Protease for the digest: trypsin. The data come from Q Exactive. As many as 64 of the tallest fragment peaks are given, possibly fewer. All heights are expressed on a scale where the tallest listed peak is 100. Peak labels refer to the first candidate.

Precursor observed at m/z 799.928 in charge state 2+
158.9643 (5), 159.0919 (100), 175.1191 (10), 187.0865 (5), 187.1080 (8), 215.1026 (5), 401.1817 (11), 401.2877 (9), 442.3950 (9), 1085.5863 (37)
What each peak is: y1 (175.1191) | y3 (401.2877) | y9 (1085.5863) | b2 (215.1026) | b3 (401.1817) | a2 (187.1080) | imm W (159.0919)
Possible identities:
1) DVWLPEETLDLIR: 90%
PTMs: none
Calculated monoisotopic mass: 1597.8352 Da
Share of listed intensity explained: 91%
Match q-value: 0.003
Neutral mass: 1597.841 Da